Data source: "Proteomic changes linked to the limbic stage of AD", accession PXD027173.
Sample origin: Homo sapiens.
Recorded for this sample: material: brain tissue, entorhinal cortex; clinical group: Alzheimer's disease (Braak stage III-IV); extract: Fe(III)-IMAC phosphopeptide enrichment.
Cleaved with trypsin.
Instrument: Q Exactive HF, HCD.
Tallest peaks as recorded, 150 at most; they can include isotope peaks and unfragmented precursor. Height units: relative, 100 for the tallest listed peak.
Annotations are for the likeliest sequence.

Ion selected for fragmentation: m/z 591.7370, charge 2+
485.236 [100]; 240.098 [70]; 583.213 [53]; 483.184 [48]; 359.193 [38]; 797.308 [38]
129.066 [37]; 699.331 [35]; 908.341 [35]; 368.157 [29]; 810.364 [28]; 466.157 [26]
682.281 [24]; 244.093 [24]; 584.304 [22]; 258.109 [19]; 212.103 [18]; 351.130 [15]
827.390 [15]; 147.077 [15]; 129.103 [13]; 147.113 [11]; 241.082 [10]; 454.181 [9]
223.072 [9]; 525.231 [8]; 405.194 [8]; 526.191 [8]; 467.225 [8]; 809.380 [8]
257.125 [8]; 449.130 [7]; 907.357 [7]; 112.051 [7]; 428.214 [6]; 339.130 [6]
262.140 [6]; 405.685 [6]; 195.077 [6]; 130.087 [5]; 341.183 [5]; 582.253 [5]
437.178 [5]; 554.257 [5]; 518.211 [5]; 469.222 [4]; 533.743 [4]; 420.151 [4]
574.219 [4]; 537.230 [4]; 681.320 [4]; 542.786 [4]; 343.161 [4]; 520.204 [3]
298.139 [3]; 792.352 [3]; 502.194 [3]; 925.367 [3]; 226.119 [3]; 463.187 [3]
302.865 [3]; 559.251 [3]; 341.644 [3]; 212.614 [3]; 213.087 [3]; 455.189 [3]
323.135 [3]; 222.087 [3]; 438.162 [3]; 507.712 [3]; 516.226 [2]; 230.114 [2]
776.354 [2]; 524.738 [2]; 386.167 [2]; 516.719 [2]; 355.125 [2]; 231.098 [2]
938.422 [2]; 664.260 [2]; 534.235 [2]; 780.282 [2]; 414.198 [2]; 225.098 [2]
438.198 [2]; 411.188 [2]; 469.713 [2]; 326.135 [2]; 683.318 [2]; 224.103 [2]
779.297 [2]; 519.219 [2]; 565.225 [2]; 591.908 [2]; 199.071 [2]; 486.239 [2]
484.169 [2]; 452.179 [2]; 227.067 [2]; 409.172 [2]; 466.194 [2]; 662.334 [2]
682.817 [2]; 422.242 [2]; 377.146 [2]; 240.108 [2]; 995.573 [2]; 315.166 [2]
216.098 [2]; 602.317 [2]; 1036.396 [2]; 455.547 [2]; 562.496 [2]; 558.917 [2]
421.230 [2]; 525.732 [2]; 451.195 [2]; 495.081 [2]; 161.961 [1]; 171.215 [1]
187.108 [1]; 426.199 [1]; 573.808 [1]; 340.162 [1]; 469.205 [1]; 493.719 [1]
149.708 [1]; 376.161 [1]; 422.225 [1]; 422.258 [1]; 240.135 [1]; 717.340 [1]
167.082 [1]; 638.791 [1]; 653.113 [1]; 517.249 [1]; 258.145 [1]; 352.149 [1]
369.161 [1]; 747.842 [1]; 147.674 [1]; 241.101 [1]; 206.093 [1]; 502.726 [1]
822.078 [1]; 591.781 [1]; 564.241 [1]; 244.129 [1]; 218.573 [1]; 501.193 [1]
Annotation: 147.113: y1 +K, 262.140: y2 +D, 359.193: y3 +P, 526.191: y4 +S[+79.9663], 583.213: y5 +G, 682.281: y6 +V, 341.644: y6++, 797.308: y7 +D, 925.367: y8 +Q, 463.187: y8++, 258.109: b2 +EQ, 386.167: b3 +Q, 501.193: b4 +D, 129.103: y1-H2O, 130.087: y1-NH3, 244.129: y2-H2O, 341.183: y3-H2O, 428.214: y4-H3PO4, 485.236: y5-H3PO4, 584.304: y6-H3PO4, 699.331: y7-H3PO4, 779.297: y7-H2O, 780.282: y7-NH3, 827.390: y8-H3PO4, 907.357: y8-H2O, 908.341: y8-NH3, 414.198: y8-H3PO4++, 454.181: y8-H2O++, 1036.396: y9-NH3, 518.211: y9-H2O++, 240.098: b2-H2O, 241.082: b2-NH3, 368.157: b3-H2O, 483.184: b4-H2O, 484.169: b4-NH3, 582.253: b5-H2O, 230.114: a2, 213.087: int PD, 216.098: int QD-CO, 244.093: int QD, 257.125: int QQ, 343.161: int QDV, 369.161: b3-H2O iso1, 486.239: y5-H3PO4 iso1
Match: EQQDVGS[+79.9663]PDK, 99%
Modifications: phosphorylation on S7
Molecular formula: C44H72N13O23P
Calculated mass: 1181.4602 Da
Matched intensity: 63%
Bonds covered: 8 of 9
Taxon: Homo sapiens
Observed mass: 1181.459 Da